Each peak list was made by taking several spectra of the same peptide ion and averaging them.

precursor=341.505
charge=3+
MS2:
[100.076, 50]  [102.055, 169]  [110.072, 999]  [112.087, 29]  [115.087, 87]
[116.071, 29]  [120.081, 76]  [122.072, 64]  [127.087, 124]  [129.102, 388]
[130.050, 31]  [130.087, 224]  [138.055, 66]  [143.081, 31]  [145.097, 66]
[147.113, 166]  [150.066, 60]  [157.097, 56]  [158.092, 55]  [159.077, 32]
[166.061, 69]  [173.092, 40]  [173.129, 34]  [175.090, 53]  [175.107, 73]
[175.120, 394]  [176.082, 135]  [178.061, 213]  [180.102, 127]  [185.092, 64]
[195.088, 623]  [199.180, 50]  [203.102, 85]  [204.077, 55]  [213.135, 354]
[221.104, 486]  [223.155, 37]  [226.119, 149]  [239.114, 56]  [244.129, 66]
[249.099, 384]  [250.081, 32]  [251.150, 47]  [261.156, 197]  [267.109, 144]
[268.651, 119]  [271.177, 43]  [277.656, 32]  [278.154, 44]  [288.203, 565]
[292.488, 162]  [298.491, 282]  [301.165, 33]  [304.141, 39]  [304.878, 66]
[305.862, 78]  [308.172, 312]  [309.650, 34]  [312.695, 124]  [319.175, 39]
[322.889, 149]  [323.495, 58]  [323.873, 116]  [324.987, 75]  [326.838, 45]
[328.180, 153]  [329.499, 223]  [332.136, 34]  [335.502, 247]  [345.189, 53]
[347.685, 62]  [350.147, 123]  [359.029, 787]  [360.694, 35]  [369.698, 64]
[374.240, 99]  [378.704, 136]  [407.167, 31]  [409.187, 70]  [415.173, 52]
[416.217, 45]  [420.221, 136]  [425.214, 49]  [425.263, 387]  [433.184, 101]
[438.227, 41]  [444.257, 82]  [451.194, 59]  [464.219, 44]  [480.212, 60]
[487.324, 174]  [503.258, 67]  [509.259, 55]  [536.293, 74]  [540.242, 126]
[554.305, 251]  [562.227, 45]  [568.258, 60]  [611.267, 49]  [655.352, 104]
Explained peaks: 102.055 a1, 110.072 imm. H, 112.087 imm. R-17, 158.092 y1-17, 175.120 y1, 213.135 y3^2+, 239.114 a2, 249.099 b2-18, 267.109 b2, 268.651 y4-18^2+, 271.177 y2-17, 277.656 y4^2+, 288.203 y2, 298.491 y7^3+, 319.175 y5-18^2+, 328.180 y5^2+, 335.502 p-18^3+, 350.147 b3-18, 369.698 y6-18^2+, 378.704 y6^2+, 425.263 y3, 438.227 y7-18^2+, 451.194 b4-18, 536.293 y4-18, 554.305 y4, 655.352 y5
First choice: EHTTEHLR [0.99]
Formula: C42H67N15O15
Calculated mass: 1021.4941 Da
Backbone bonds with an ion: 7 of 7
Protein match: Uncharacterized protein YqjD (yqjD, P64581)
Protein's organism: Escherichia coli

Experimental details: The sample was prepared from Escherichia coli. Note that fragmentation was by HCD.